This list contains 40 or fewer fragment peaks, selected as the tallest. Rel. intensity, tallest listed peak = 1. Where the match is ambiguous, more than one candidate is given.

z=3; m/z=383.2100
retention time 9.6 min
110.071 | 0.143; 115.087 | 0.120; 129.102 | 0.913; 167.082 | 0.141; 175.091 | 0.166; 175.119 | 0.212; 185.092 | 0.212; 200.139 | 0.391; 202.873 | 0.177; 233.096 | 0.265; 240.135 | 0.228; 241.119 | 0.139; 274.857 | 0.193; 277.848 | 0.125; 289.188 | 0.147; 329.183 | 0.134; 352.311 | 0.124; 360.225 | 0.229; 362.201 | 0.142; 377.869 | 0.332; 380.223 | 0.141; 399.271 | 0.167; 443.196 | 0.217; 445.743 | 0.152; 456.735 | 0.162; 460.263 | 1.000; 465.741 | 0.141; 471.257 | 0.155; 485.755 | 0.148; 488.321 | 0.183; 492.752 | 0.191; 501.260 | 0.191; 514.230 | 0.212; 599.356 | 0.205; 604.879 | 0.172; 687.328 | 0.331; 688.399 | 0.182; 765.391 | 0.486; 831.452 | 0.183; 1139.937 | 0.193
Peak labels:
289.188,y3 +KAA
360.225,y4 +A
488.321,y5 +K
688.399,y7 +AE
380.223,y8++ +A
445.743,y9++ +M
599.356,y6-H2O
501.260,y10-H2O++
240.135,b2-H2O
241.119,b2-NH3
443.196,b4-NH3
514.230,b5-NH3
485.755,b9-NH3++
329.183,internal AEK
399.271,internal KAKA
Best match: KEMAAEKAKAA - confident, 99%
Chemical formula: C48H86N14O16S; Precursor mass error: +1.3 ppm; Backbone bonds with an ion: 6 of 10; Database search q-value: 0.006; From protein: Ribosome-binding protein 1 (RRBP1, Q9P2E9)

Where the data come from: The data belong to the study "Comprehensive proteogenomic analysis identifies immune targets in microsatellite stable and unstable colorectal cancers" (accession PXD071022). Origin (species): Homo sapiens. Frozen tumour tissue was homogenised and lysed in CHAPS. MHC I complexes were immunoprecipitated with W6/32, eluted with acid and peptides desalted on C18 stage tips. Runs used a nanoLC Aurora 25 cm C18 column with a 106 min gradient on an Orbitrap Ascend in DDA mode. Protease treatment was omitted before the peptides were measured. MS instrument: Orbitrap Ascend.